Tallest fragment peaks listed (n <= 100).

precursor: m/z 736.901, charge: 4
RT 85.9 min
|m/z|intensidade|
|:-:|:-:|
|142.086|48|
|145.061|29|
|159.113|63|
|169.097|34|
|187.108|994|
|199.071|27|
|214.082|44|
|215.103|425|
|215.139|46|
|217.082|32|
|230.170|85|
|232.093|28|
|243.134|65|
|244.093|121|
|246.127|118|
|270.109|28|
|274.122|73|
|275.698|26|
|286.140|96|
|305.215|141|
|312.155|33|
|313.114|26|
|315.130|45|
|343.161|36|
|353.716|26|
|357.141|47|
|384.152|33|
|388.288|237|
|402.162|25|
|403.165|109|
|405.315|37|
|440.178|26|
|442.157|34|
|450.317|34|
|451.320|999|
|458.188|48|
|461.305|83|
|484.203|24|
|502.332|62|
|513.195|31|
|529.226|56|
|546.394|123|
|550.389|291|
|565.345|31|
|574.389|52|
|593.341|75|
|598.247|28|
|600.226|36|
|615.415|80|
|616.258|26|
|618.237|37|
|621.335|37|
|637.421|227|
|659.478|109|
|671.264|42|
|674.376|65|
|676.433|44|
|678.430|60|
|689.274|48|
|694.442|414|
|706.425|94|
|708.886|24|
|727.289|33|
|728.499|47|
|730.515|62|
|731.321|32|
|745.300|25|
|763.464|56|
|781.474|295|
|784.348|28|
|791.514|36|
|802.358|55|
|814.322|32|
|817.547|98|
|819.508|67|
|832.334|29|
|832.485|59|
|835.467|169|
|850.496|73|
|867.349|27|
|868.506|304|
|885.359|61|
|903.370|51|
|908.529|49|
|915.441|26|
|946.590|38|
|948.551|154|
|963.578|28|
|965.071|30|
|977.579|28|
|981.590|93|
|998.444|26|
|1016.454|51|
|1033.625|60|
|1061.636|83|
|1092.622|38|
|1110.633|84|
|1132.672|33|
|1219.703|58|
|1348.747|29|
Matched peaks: [(451.320, "y1 +K[+304.2071]"), (550.389, "y2 +V"), (275.698, "y2²⁺"), (637.421, "y3 +S"), (694.442, "y4 +G"), (781.474, "y5 +S"), (868.506, "y6 +S"), (981.590, "y7 +L"), (1110.633, "y8 +E"), (908.529, "y11²⁺ +K[+304.2071]C[+57.0215]I"), (965.071, "y12²⁺ +L"), (215.103, "b2 +DV"), (286.140, "b3 +A"), (343.161, "b4 +G"), (458.188, "b5 +D"), (529.226, "b6 +A"), (616.258, "b7 +S"), (745.300, "b8 +E"), (832.334, "b9 +S"), (903.370, "b10 +A"), (1016.454, "b11 +L"), (676.433, "y4-H2O"), (763.464, "y5-H2O"), (850.496, "y6-H2O"), (963.578, "y7-H2O"), (1092.622, "y8-H2O"), (440.178, "b5-H2O"), (598.247, "b7-H2O"), (727.289, "b8-H2O"), (814.322, "b9-H2O"), (885.359, "b10-H2O"), (998.444, "b11-H2O"), (187.108, "a2"), (145.061, "internal-SG"), (199.071, "internal-SE-H2O"), (214.082, "internal-SSG-H2O"), (215.139, "internal-IE-CO"), (217.082, "internal-SE"), (232.093, "internal-SSG"), (243.134, "internal-IE"), (244.093, "internal-AGD"), (246.127, "internal-C[+57.0215]I-CO"), (274.122, "internal-C[+57.0215]I"), (315.130, "internal-AGDA"), (403.165, "internal-C[+57.0215]IE"), (546.394, "internal-LK[+304.2071]"), (565.345, "internal-K[+304.2071]C[+57.0215]-CO"), (593.341, "internal-K[+304.2071]C[+57.0215]"), (659.478, "internal-LLK[+304.2071]"), (706.425, "internal-LK[+304.2071]C[+57.0215]"), (730.515, "internal-ALLK[+304.2071]"), (819.508, "internal-LLK[+304.2071]C[+57.0215]"), (835.467, "internal-K[+304.2071]C[+57.0215]IE"), (305.215, "cleaved tag")]
Putative peptide: DVAGDASESALLK[+304.2071]C[+57.0215]IELSSGSVK[+304.2071]
Confidence in the match: very high
Alternatives: nothing close
Mods: a TMTpro tag on K13, carbamidomethylation on C14 and a TMTpro tag on K23 | Formula: C113[13C]14H216N28[15N]4O44S | Calculated monoisotopic mass: 2943.5720 Da | Bonds covered: 19 of 22 | Order not fixed by the main ion series: D1-V2, K13-I15

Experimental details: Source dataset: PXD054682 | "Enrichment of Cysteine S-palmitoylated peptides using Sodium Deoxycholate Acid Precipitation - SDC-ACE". Species listed for the study: Acyrthosiphon pisum and Mus musculus. Recorded for this sample: material: tissue membrane protein fraction (pooled TMT mix of six tissues); tmt channels: kidney, heart, brain, liver, brown adipose tissue, white adipose tissue (2 replicates each), tissue mixture; extract: SDC-ACE enriched de-palmitoylated peptides; method: TMTpro labelling, high pH RP fractionation, Orbitrap Exploris 480, HCD; fraction: high pH fraction 04. Protease used: trypsin. Frag. method: HCD.